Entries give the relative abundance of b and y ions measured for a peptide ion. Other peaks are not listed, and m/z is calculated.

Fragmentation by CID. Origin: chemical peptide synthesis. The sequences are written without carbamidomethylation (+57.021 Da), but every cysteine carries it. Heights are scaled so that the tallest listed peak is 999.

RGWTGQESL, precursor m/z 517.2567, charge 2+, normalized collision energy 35
Mz 902.411 Int 380 <b8>
Mz 877.405 Int 1 <y8>
Mz 820.384 Int 12 <y7>
Mz 815.379 Int 702 <b7>
Mz 686.337 Int 349 <b6>
Mz 634.304 Int 100 <y6>
Mz 558.278 Int 75 <b5>
Mz 533.257 Int 68 <y5>
Mz 501.257 Int 186 <b4>
Mz 476.235 Int 55 <y4>
Mz 451.709 Int 999 <b8²⁺>
Mz 408.193 Int 132 <b7²⁺>
Mz 400.209 Int 144 <b3>
Mz 348.177 Int 118 <y3>
Mz 343.672 Int 29 <b6²⁺>
Mz 251.132 Int 1 <b4²⁺>
Mz 219.134 Int 344 <y2>
Mz 214.130 Int 12 <b2>

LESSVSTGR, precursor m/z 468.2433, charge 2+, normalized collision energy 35
Mz 822.395 Int 25 <y8>
Mz 761.368 Int 2 <b8>
Mz 704.346 Int 4 <b7>
Mz 693.353 Int 999 <y7>
Mz 606.321 Int 102 <y6>
Mz 603.298 Int 13 <b6>
Mz 519.289 Int 91 <y5>
Mz 516.266 Int 110 <b5>
Mz 420.220 Int 381 <y4>
Mz 417.198 Int 26 <b4>
Mz 411.701 Int 15 <y8²⁺>
Mz 347.180 Int 12 <y7²⁺>
Mz 333.188 Int 53 <y3>
Mz 330.166 Int 59 <b3>
Mz 303.664 Int 1 <y6²⁺>
Mz 260.148 Int 1 <y5²⁺>
Mz 243.134 Int 399 <b2>
Mz 232.140 Int 20 <y2>
Mz 175.119 Int 5 <y1>

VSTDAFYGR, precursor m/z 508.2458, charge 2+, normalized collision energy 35
Mz 916.416 Int 221 <y8>
Mz 841.373 Int 13 <b8>
Mz 829.384 Int 999 <y7>
Mz 784.351 Int 80 <b7>
Mz 728.336 Int 358 <y6>
Mz 621.288 Int 148 <b6>
Mz 613.309 Int 425 <y5>
Mz 542.272 Int 723 <y4>
Mz 474.219 Int 243 <b5>
Mz 458.712 Int 53 <y8²⁺>
Mz 415.196 Int 354 <y7²⁺>
Mz 403.182 Int 199 <b4>
Mz 395.204 Int 477 <y3>
Mz 364.672 Int 8 <y6²⁺>
Mz 307.158 Int 1 <y5²⁺>
Mz 288.155 Int 37 <b3>
Mz 232.140 Int 140 <y2>
Mz 187.108 Int 239 <b2>
Mz 175.119 Int 20 <y1>

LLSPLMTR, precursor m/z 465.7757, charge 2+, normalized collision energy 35
Mz 817.460 Int 20 <y7>
Mz 756.432 Int 4 <b7>
Mz 704.376 Int 999 <y6>
Mz 655.385 Int 10 <b6>
Mz 617.344 Int 319 <y5>
Mz 524.344 Int 9 <b5>
Mz 520.291 Int 12 <y4>
Mz 411.260 Int 1 <b4>
Mz 409.234 Int 5 <y7²⁺>
Mz 407.207 Int 15 <y3>
Mz 352.692 Int 261 <y6²⁺>
Mz 314.207 Int 194 <b3>
Mz 309.176 Int 32 <y5²⁺>
Mz 276.167 Int 11 <y2>
Mz 260.649 Int 1 <y4²⁺>
Mz 227.175 Int 296 <b2>
Mz 175.119 Int 3 <y1>

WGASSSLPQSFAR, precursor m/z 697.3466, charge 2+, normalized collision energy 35
Mz 1219.574 Int 14 <b12>
Mz 1207.607 Int 24 <y12>
Mz 1150.585 Int 45 <y11>
Mz 1148.537 Int 14 <b11>
Mz 1079.548 Int 186 <y10>
Mz 1001.469 Int 10 <b10>
Mz 992.516 Int 155 <y9>
Mz 914.437 Int 10 <b9>
Mz 905.484 Int 200 <y8>
Mz 818.452 Int 170 <y7>
Mz 786.378 Int 4 <b8>
Mz 705.368 Int 999 <y6>
Mz 689.325 Int 281 <b7>
Mz 608.315 Int 26 <y5>
Mz 604.307 Int 12 <y12²⁺>
Mz 576.241 Int 36 <b6>
Mz 575.796 Int 36 <y11²⁺>
Mz 540.278 Int 27 <y10²⁺>
Mz 496.762 Int 10 <y9²⁺>
Mz 489.209 Int 19 <b5>
Mz 480.257 Int 52 <y4>
Mz 453.246 Int 18 <y8²⁺>
Mz 402.177 Int 23 <b4>
Mz 393.224 Int 23 <y3>
Mz 353.188 Int 17 <y6²⁺>
Mz 315.145 Int 74 <b3>
Mz 246.156 Int 15 <y2>
Mz 244.108 Int 35 <b2>

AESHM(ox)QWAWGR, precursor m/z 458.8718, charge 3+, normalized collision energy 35
Mz 957.388 Int 23 <b8>
Mz 950.430 Int 8 <y7>
Mz 886.351 Int 18 <b7>
Mz 803.395 Int 29 <y6>
Mz 700.272 Int 54 <b6>
Mz 675.336 Int 102 <y5>
Mz 652.285 Int 69 <y10²⁺>
Mz 600.748 Int 9 <b10²⁺>
Mz 587.764 Int 999 <y9²⁺>
Mz 572.237 Int 72 <b9²⁺>
Mz 572.213 Int 72 <b5>
Mz 544.248 Int 28 <y8²⁺>
Mz 489.257 Int 592 <y4>
Mz 479.198 Int 402 <b8²⁺>
Mz 475.719 Int 19 <y7²⁺>
Mz 443.679 Int 496 <b7²⁺>
Mz 418.220 Int 764 <y3>
Mz 402.201 Int 200 <y6²⁺>
Mz 350.640 Int 44 <b6²⁺>
Mz 338.172 Int 58 <y5²⁺>
Mz 288.119 Int 12 <b3>
Mz 286.610 Int 9 <b5²⁺>
Mz 245.132 Int 26 <y4²⁺>
Mz 232.140 Int 103 <y2>
Mz 213.093 Int 12 <b4²⁺>
Mz 209.614 Int 27 <y3²⁺>
Mz 201.087 Int 158 <b2>
Mz 175.119 Int 20 <y1>

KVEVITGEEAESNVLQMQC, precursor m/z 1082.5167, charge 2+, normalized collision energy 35
Mz 1985.985 Int 23 <b18>
Mz 1936.863 Int 39 <y17>
Mz 1857.926 Int 469 <b17>
Mz 1807.820 Int 49 <y16>
Mz 1726.886 Int 744 <b16>
Mz 1708.752 Int 155 <y15>
Mz 1598.827 Int 840 <b15>
Mz 1595.668 Int 414 <y14>
Mz 1494.620 Int 253 <y13>
Mz 1485.743 Int 999 <b14>
Mz 1437.599 Int 57 <y12>
Mz 1386.675 Int 225 <b13>
Mz 1308.556 Int 241 <y11>
Mz 1272.632 Int 283 <b12>
Mz 1185.600 Int 780 <b11>
Mz 1179.513 Int 235 <y10>
Mz 1108.476 Int 167 <y9>
Mz 1056.557 Int 560 <b10>
Mz 993.496 Int 928 <b18²⁺>
Mz 985.520 Int 569 <b9>
Mz 979.434 Int 517 <y8>
Mz 929.467 Int 283 <b17²⁺>
Mz 892.402 Int 186 <y7>
Mz 863.947 Int 78 <b16²⁺>
Mz 856.477 Int 389 <b8>
Mz 799.917 Int 32 <b15²⁺>
Mz 778.359 Int 138 <y6>
Mz 743.375 Int 84 <b14²⁺>
Mz 727.435 Int 96 <b7>
Mz 693.841 Int 10 <b13²⁺>
Mz 679.290 Int 394 <y5>
Mz 670.413 Int 164 <b6>
Mz 593.304 Int 13 <b11²⁺>
Mz 569.366 Int 333 <b5>
Mz 566.206 Int 232 <y4>
Mz 493.264 Int 14 <b9²⁺>
Mz 456.282 Int 96 <b4>
Mz 438.148 Int 390 <y3>
Mz 357.213 Int 36 <b3>
Mz 307.107 Int 17 <y2>

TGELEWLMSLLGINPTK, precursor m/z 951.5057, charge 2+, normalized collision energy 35
Mz 1755.899 Int 61 <b16>
Mz 1557.798 Int 146 <b14>
Mz 1501.808 Int 16 <y13>
Mz 1443.755 Int 297 <b13>
Mz 1372.766 Int 85 <y12>
Mz 1330.671 Int 120 <b12>
Mz 1273.650 Int 321 <b11>
Mz 1186.686 Int 194 <y11>
Mz 1160.566 Int 119 <b10>
Mz 1073.602 Int 192 <y10>
Mz 1047.482 Int 177 <b9>
Mz 960.450 Int 22 <b8>
Mz 942.562 Int 999 <y9>
Mz 872.471 Int 72 <y15²⁺>
Mz 855.530 Int 172 <y8>
Mz 829.409 Int 166 <b7>
Mz 807.950 Int 63 <y14²⁺>
Mz 751.408 Int 83 <y13²⁺>
Mz 742.446 Int 340 <y7>
Mz 716.325 Int 68 <b6>
Mz 629.362 Int 575 <y6>
Mz 572.340 Int 124 <y5>
Mz 537.305 Int 41 <y10²⁺>
Mz 530.246 Int 76 <b5>
Mz 459.256 Int 269 <y4>
Mz 428.269 Int 11 <y8²⁺>
Mz 345.213 Int 146 <y3>

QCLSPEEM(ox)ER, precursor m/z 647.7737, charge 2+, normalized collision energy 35
Mz 1166.482 Int 3 <y9>
Mz 1120.429 Int 8 <b9>
Mz 1006.451 Int 93 <y8>
Mz 991.386 Int 4 <b8>
Mz 893.367 Int 319 <y7>
Mz 844.351 Int 3 <b7>
Mz 806.335 Int 999 <y6>
Mz 715.308 Int 8 <b6>
Mz 709.282 Int 18 <y5>
Mz 586.265 Int 8 <b5>
Mz 583.744 Int 19 <y9²⁺>
Mz 580.240 Int 49 <y4>
Mz 503.729 Int 24 <y8²⁺>
Mz 489.213 Int 69 <b4>
Mz 451.197 Int 51 <y3>
Mz 447.187 Int 56 <y7²⁺>
Mz 403.671 Int 90 <y6²⁺>
Mz 402.181 Int 51 <b3>
Mz 355.145 Int 1 <y5²⁺>
Mz 304.162 Int 17 <y2>
Mz 289.096 Int 41 <b2>

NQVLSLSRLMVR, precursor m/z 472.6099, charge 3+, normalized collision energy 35
Mz 1011.595 Int 1 <b9>
Mz 874.529 Int 1 <y7>
Mz 761.445 Int 2 <y6>
Mz 742.409 Int 1 <b7>
Mz 674.413 Int 2 <y5>
Mz 655.377 Int 6 <b6>
Mz 651.390 Int 35 <y11²⁺>
Mz 621.355 Int 5 <b11²⁺>
Mz 587.360 Int 999 <y10²⁺>
Mz 542.293 Int 8 <b5>
Mz 537.826 Int 306 <y9²⁺>
Mz 518.312 Int 27 <y4>
Mz 506.301 Int 9 <b9²⁺>
Mz 481.284 Int 129 <y8²⁺>
Mz 455.261 Int 76 <b4>
Mz 449.759 Int 29 <b8²⁺>
Mz 437.768 Int 23 <y7²⁺>
Mz 405.228 Int 16 <y3>
Mz 381.226 Int 30 <y6²⁺>
Mz 342.177 Int 89 <b3>
Mz 337.710 Int 21 <y5²⁺>
Mz 274.187 Int 13 <y2>
Mz 243.109 Int 122 <b2>
Mz 203.118 Int 2 <y3²⁺>
Mz 175.119 Int 5 <y1>

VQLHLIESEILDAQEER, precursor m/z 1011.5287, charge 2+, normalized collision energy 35
Mz 1847.938 Int 52 <b16>
Mz 1794.923 Int 44 <y15>
Mz 1718.896 Int 66 <b15>
Mz 1681.839 Int 93 <y14>
Mz 1589.853 Int 60 <b14>
Mz 1544.780 Int 446 <y13>
Mz 1461.795 Int 94 <b13>
Mz 1431.696 Int 999 <y12>
Mz 1390.758 Int 412 <b12>
Mz 1318.612 Int 958 <y11>
Mz 1275.731 Int 332 <b11>
Mz 1189.570 Int 686 <y10>
Mz 1162.647 Int 382 <b10>
Mz 1102.537 Int 213 <y9>
Mz 1049.563 Int 187 <b9>
Mz 973.495 Int 348 <y8>
Mz 924.473 Int 8 <b16²⁺>
Mz 920.520 Int 123 <b8>
Mz 897.965 Int 298 <y15²⁺>
Mz 860.411 Int 500 <y7>
Mz 841.423 Int 543 <y14²⁺>
Mz 833.488 Int 383 <b7>
Mz 795.430 Int 12 <b14²⁺>
Mz 747.327 Int 489 <y6>
Mz 731.401 Int 12 <b13²⁺>
Mz 716.352 Int 2 <y12²⁺>
Mz 704.445 Int 467 <b6>
Mz 695.882 Int 11 <b12²⁺>
Mz 659.810 Int 24 <y11²⁺>
Mz 638.369 Int 6 <b11²⁺>
Mz 632.300 Int 657 <y5>
Mz 595.288 Int 5 <y10²⁺>
Mz 591.361 Int 422 <b5>
Mz 561.263 Int 86 <y4>
Mz 551.772 Int 2 <y9²⁺>
Mz 525.285 Int 4 <b9²⁺>
Mz 487.251 Int 6 <y8²⁺>
Mz 478.277 Int 201 <b4>
Mz 433.204 Int 64 <y3>
Mz 341.218 Int 29 <b3>
Mz 304.162 Int 47 <y2>

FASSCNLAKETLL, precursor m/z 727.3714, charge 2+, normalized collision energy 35
Mz 1322.641 Int 19 <b12>
Mz 1306.667 Int 3 <y12>
Mz 1235.630 Int 32 <y11>
Mz 1209.557 Int 253 <b11>
Mz 1148.598 Int 30 <y10>
Mz 1108.509 Int 90 <b10>
Mz 1061.566 Int 22 <y9>
Mz 979.467 Int 94 <b9>
Mz 901.535 Int 41 <y8>
Mz 851.372 Int 140 <b8>
Mz 787.492 Int 25 <y7>
Mz 780.334 Int 105 <b7>
Mz 674.408 Int 182 <y6>
Mz 667.250 Int 32 <b6>
Mz 661.824 Int 999 <b12²⁺>
Mz 653.837 Int 158 <y12²⁺>
Mz 618.319 Int 80 <y11²⁺>
Mz 605.282 Int 539 <b11²⁺>
Mz 603.371 Int 163 <y5>
Mz 574.803 Int 35 <y10²⁺>
Mz 554.758 Int 52 <b10²⁺>
Mz 553.208 Int 36 <b5>
Mz 531.287 Int 25 <y9²⁺>
Mz 490.237 Int 8 <b9²⁺>
Mz 475.276 Int 58 <y4>
Mz 451.271 Int 3 <y8²⁺>
Mz 394.250 Int 2 <y7²⁺>
Mz 393.177 Int 3 <b4>
Mz 346.234 Int 13 <y3>
Mz 306.145 Int 12 <b3>
Mz 245.186 Int 56 <y2>
Mz 219.113 Int 9 <b2>